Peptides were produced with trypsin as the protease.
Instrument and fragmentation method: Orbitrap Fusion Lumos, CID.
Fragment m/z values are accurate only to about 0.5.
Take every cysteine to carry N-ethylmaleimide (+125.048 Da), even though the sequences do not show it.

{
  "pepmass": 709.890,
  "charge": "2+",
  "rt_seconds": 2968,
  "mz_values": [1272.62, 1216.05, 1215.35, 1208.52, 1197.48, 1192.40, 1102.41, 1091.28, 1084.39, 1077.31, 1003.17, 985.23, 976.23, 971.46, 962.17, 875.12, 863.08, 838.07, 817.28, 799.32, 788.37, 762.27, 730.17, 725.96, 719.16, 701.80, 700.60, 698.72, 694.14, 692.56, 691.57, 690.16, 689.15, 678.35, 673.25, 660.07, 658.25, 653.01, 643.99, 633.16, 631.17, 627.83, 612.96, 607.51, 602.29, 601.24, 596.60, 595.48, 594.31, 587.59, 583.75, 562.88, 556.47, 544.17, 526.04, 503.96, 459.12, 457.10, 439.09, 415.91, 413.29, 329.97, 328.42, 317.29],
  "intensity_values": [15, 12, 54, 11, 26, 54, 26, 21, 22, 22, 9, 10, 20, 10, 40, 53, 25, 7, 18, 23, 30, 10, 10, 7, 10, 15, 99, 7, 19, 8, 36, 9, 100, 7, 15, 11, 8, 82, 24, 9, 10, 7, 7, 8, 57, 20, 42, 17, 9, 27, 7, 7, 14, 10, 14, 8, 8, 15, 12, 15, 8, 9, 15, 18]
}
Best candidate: LLTESSVSGEVIGK
Match confidence: firm, 99%
Not ruled out: none close
Matched intensity: 65%
Bonds covered: 12 of 13
Precursor neutral mass: 1417.765 Da
Residues the ladder does not order: G9-E10
Assignments:
mz,ion
415.91,y4
439.09,b4-H2O
457.10,b4
526.04,b5-H2O
544.17,b5
596.60,y12++
602.29,y6
612.96,b6-H2O
631.17,b6
653.01,y13++
689.15,y7
690.16,y7 iso1
700.60,precursor-H2O++
730.17,b7
788.37,y8
799.32,b8-H2O
817.28,b8
875.12,y9
962.17,y10
985.23,b10-H2O
1003.17,b10
1084.39,b11-H2O
1091.28,y11
1102.41,b11
1192.40,y12
1197.48,b12-H2O
1215.35,b12
1272.62,b13